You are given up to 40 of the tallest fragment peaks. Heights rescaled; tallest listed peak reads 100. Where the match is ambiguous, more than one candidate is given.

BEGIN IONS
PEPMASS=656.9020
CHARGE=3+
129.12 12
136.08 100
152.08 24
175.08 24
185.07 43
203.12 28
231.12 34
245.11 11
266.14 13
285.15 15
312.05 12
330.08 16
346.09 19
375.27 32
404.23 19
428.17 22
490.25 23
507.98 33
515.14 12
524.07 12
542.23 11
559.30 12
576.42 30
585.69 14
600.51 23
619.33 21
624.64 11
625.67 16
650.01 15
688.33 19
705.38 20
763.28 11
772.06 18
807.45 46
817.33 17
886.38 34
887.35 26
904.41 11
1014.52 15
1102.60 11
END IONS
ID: DDDEFHKS[Phospho]ES[Phospho]EDSIR (almost certain, 99%)
PTMs: phosphorylation on S8 and phosphorylation on S10
Elemental formula: C73H111N21O39P2
Calculated monoisotopic mass: 1967.6823 Da
Error: +0.9 ppm
Protein: Sodium channel protein type 1 subunit alpha (Scn1a, A2APX8)
Protein positions: 516-530
Observed mass: 1967.684 Da
Residues whose order the peaks leave open: E4-H6, K7-S10, S13-I14
Assigned peaks:
b(2)	231.12
y(3)	375.27
a(2)	203.12
y(1)	175.08
y(4)	490.25
y(5)	619.33
y(9)^3	404.23
y(6)-H3PO4	688.33
b(3)	346.09
y(7)-H3PO4	817.33
y(12)-H3PO4^2	763.28
precursor-H3PO4^3	624.64

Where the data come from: The sample material stems from Mus musculus. The data come from Orbitrap Fusion Lumos. Fragments were measured at unit resolution, so match them within 0.5 m/z.